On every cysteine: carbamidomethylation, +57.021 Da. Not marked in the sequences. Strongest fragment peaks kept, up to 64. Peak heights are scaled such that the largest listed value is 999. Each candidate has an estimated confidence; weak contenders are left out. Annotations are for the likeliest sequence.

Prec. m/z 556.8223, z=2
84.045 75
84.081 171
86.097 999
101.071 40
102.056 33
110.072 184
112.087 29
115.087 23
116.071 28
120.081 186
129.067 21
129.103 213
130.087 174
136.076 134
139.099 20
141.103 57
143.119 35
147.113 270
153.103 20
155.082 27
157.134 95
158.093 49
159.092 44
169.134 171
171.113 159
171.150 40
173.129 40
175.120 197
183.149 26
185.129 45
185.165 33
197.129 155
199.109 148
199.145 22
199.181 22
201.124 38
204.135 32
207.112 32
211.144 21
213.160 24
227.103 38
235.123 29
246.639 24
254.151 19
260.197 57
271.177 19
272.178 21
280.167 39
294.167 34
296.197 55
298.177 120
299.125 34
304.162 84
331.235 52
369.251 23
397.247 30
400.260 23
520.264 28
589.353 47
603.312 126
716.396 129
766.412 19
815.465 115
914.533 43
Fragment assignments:
86.10	imm L/I
175.12	y_1
169.13	internal-PV-CO
171.11	a_2
197.13	internal-PV
199.11	b_2
716.40	y_6
603.31	y_5
298.18	b_3
815.47	y_7
304.16	y_2
84.05	imm E-H2O
296.20	internal-PVV
158.09	y_1-NH3
914.53	y_8
171.15	internal-VV-CO
280.17	b_3-H2O
102.06	imm E
185.17	internal-VL-CO
397.25	b_4
112.09	imm R-NH3
213.16	internal-VL
369.25	a_4
199.15	internal-VV
Ranked matches:
1. TPVVLGLEER	99%
PTMs: none | Elemental formula: C49H85N13O16 | Calculated mass: 1111.6237 Da | Precursor mass error: +5.7 ppm | Matched intensity: 54% | Backbone bonds with an ion: 6 of 9 | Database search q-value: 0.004 | Neutral mass: 1111.630 Da | Specificity: one end was not made by the enzyme

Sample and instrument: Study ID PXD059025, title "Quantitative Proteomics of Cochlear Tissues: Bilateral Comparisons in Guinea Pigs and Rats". Organisms in this study: Rattus norvegicus and Cavia porcellus. Sample conditions: run type: fraction series; material: cochlea (whole tissue); health: healthy; extract: SDS-PAGE in-gel trypsin digest; fraction: gel slice 4. Digested with trypsin. Run on Q Exactive, fragmented with HCD.